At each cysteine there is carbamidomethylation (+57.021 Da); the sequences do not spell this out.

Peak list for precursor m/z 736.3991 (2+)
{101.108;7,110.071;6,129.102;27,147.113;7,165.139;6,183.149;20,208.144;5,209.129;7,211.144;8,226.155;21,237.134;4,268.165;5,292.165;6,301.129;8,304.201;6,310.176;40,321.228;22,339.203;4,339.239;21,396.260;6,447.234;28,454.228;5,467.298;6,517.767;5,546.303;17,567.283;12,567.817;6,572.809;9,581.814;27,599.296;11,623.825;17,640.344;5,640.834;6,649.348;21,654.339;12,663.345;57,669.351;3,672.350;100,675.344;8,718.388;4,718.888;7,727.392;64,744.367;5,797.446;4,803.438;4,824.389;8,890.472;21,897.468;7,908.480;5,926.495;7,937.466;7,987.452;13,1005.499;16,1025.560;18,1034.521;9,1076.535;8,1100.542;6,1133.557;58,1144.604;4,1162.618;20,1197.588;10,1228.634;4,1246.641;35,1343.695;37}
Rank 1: KPIGADSKEVHYK
P(correct): 99%
Modifications: none | Elemental formula: C66H106N18O20 | Precursor error: +0.4 ppm | Cleavages seen: 12 of 12 | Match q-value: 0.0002 | Organism: Homo sapiens | Precursor neutral mass: 1470.784 Da
Fragment assignments:
a(1): 101.108
Imm-H: 110.071
y(1)-H2O: 129.102
y(1): 147.113
internal-PI-CO: 183.149
b(2)-H2O: 208.144
b(2)-NH3: 209.129
internal-PI: 211.144
b(2): 226.155
internal-VH: 237.134
internal-PIG: 268.165
y(2)-H2O: 292.165
internal-HY: 301.129
y(2): 310.176
b(3)-H2O: 321.228
internal-PIGA: 339.203
b(3): 339.239
b(4): 396.260
y(3): 447.234
internal-PIGAD: 454.228
b(5): 467.298
y(4): 546.303
y(10)++: 567.283
b(11)-H2O++: 572.809
b(11)++: 581.814
y(11)++: 623.825
b(12)-H2O++: 654.339
b(12)++: 663.345
b(7): 669.351
y(12)++: 672.350
y(5): 675.344
parent-H2O++: 727.392
b(8): 797.446
y(6): 803.438
y(7): 890.472
b(9)-H2O: 908.480
b(9): 926.495
y(8): 1005.499
b(10): 1025.560
y(9): 1076.535
y(10): 1133.557
b(11)-H2O: 1144.604
b(11): 1162.618
y(11)-H2O: 1228.634
y(11): 1246.641
y(12): 1343.695

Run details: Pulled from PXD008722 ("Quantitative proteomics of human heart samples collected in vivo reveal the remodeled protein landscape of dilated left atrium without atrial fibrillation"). Sample from Homo sapiens. Experimental condition: material: right atrium biopsy; clinical group: mitral valve regurgitation; fraction: 7. Proteolysis: trypsin. Acquired on Q Exactive with HCD.